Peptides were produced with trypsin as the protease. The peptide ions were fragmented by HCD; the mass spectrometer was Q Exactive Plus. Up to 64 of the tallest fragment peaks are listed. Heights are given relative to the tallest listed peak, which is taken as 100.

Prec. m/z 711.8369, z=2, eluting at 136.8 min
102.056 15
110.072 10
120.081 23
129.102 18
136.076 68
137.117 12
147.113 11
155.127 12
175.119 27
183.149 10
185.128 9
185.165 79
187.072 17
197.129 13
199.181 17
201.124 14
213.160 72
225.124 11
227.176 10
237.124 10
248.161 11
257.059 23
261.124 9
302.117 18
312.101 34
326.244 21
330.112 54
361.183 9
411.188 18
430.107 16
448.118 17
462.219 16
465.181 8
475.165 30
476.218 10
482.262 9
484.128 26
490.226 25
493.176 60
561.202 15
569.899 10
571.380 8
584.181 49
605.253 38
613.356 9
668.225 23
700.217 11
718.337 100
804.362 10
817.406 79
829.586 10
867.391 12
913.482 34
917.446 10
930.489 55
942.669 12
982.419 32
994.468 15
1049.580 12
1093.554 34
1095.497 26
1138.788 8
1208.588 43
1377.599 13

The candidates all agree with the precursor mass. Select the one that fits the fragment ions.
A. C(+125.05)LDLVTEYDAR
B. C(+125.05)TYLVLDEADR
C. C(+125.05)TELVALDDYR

B, which is C(+125.05)TYLVLDEADR. Series b and y, matched ions: 2 for A, 10 for B and 3 for C.

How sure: firm, 98%
Peak assignments:
102.056	immonium E
136.076	immonium Y
175.119	y1
187.072	int(AD)
302.117	a2
312.101	b2-H2O
330.112	b2
361.183	y3
465.181	a3
475.165	b3-H2O
490.226	y4
493.176	b3
605.253	y5
718.337	y6
817.406	y7
930.489	y8
1093.554	y9
Probably co-isolated: IVLLDC(+125.05)SLEYK, charge 2, m/z 710.88; its peaks: y1 147.113, b2 213.160, b3 326.244, y6 867.391, y7 982.419, y8 1095.497, y9 1208.588